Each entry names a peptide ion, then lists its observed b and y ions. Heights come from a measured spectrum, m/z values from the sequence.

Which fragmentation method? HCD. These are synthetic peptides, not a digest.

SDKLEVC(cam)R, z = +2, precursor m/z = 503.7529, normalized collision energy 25
175.119 [50] y1
203.066 [56] b2
331.161 [147] b3
335.150 [95] y2
402.723 [952] y6^2
434.218 [257] y3
444.245 [299] b4
460.237 [164] y7^2
563.261 [875] y4
573.288 [111] b5
672.356 [57] b6
676.345 [1000] y5
804.440 [118] y6
832.387 [27] b7
919.467 [12] y7

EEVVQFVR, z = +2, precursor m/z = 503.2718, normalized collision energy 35
175.119 [1000] y1
259.092 [437] b2
274.187 [129] y2
324.695 [68] y5^2
358.161 [105] b3
421.256 [463] y3
549.314 [714] y4
648.383 [385] y5
747.451 [192] y6

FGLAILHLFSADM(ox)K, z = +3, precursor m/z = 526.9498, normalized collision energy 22
205.097 [354] b2
294.148 [176] y2
318.181 [200] b3
389.218 [137] b4
433.268 [55] b8^2
482.731 [106] y8^2
502.302 [125] b5
506.803 [38] b9^2
539.273 [210] y9^2
567.244 [66] y5
595.816 [372] y10^2
631.334 [1000] y11^2
643.351 [63] b12^2
687.876 [776] y12^2
714.313 [91] y6
716.387 [891] y13^2
827.397 [59] y7

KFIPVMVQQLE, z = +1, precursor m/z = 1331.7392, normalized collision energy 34
148.060 [46] y1
261.145 [101] y2
276.171 [86] b2
389.203 [95] y3
389.255 [630] b3
486.307 [79] b4
517.262 [141] y4
585.376 [508] b5
616.330 [26] y5
716.416 [688] b6
815.485 [1000] b7
1056.576 [76] y9
1071.602 [408] b9
1184.686 [286] b10

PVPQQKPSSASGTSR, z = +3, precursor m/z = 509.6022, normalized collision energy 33
175.119 [15] y1
197.128 [267] b2
262.151 [10] y2
363.199 [13] y3
420.220 [54] y4
425.207 [46] y9^2
489.254 [44] y10^2
507.252 [125] y5
550.298 [4] b5
553.283 [47] y11^2
554.293 [5] b11^2
578.289 [62] y6
617.313 [65] y12^2
665.321 [63] y7
665.839 [1000] y13^2
715.373 [26] y14^2
752.353 [52] y8
849.406 [726] y9
977.501 [102] y10
1105.560 [101] y11
1107.579 [9] b11
1233.618 [5] y12

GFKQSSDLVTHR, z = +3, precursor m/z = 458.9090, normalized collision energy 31
156.593 [28] y2^2
175.119 [243] y1
205.097 [43] b2
207.116 [85] y3^2
256.651 [74] y4^2
312.178 [157] y2
313.193 [55] y5^2
333.192 [21] b3
370.706 [20] y6^2
375.674 [47] b7^2
413.226 [1000] y3
414.222 [198] y7^2
432.217 [12] b8^2
457.738 [33] y8^2
461.251 [55] b4
512.294 [523] y4
521.767 [24] y9^2
548.283 [31] b5
585.815 [115] y10^2
625.378 [120] y5
635.315 [18] b6
740.405 [73] y6
750.342 [248] b7
827.437 [34] y7
863.426 [93] b8
914.469 [45] y8
962.494 [5] b9
1042.528 [17] y9